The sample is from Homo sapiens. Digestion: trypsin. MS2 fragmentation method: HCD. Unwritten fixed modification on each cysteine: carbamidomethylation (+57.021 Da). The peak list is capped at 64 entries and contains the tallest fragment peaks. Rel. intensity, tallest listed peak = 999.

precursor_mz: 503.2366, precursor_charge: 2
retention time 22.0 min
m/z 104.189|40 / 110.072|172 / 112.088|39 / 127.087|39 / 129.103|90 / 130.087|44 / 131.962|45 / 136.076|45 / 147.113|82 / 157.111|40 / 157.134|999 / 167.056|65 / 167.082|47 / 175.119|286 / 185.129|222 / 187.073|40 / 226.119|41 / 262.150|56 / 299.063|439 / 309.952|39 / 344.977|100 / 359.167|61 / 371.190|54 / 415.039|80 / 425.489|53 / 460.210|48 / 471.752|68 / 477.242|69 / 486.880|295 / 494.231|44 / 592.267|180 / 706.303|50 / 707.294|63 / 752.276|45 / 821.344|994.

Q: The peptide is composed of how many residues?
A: A total of 9 residues.

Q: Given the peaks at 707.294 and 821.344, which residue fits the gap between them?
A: The observed gap, 114.050, agrees with the residue mass of asparagine (N), 114.043.

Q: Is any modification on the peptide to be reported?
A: Affirmative: deamidation on N5.

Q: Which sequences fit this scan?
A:
  AINDN[Deamidated]TNSR 0.98

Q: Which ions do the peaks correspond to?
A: 175.119 y1; 262.150 y2; 477.242 y4; 592.267 y5; 707.294 y6; 821.344 y7; 185.129 b2; 359.167 y3-NH3; 460.210 y4-NH3; 157.134 a2; 494.231 precursor-H2O^2; 112.088 immonium R-NH3

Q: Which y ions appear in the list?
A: y1, y2, y4, y5, y6 and y7.

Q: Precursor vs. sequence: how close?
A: Expected m/z 503.2334; deviation +6.3 ppm.

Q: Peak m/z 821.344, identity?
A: m/z 821.344 represents y7, namely the last 7 residues (NDNTNSR), charge 1+.

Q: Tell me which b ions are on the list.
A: b2.